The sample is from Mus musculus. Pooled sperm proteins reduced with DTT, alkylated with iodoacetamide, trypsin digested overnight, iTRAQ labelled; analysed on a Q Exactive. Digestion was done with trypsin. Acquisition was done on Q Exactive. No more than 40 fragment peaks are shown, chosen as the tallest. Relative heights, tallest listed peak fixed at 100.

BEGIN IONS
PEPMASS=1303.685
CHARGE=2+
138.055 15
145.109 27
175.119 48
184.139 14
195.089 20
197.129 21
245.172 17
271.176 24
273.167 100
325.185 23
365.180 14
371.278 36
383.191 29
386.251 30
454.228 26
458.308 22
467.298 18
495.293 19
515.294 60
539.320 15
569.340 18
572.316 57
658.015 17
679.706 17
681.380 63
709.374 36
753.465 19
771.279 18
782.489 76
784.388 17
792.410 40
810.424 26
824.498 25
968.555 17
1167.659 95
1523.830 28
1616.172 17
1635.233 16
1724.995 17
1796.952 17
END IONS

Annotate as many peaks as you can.
m/z 175.12: y1
m/z 458.31: y4
m/z 782.49: y7
m/z 968.56: y8
m/z 1167.66: y11
m/z 1523.83: y15
m/z 1796.95: y17
m/z 273.17: b1
m/z 386.25: b2
m/z 515.29: b3
m/z 572.32: b4
m/z 709.37: b5
m/z 810.42: b6
m/z 784.39: b14²⁺
m/z 271.18: y2-NH3
m/z 569.34: y5-NH3
m/z 792.41: b6-H2O
m/z 245.17: a1
m/z 681.38: a5
m/z 195.09: int(GH)
m/z 197.13: int(PV)
m/z 325.19: int(PVQ)
m/z 495.29: int(PVQGL)
m/z 145.11: intact tag

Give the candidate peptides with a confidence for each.
- [iTRAQ4plex]-QIEGHTIC[Carbamidomethyl]ALGDGAAWPVQGLIR, probability 99%

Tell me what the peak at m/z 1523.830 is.
Peak at m/z 1523.830, assigned y15: the last 15 residues (ALGDGAAWPVQGLIR), charge 1+.

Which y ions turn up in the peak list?
y1, y4, y7, y8, y11, y15 and y17.

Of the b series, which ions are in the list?
b1, b2, b3, b4, b5, b6 and b14.

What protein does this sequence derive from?
NADH dehydrogenase [ubiquinone] flavoprotein 1, mitochondrial (Ndufv1, Q91YT0), residues 418 to 440.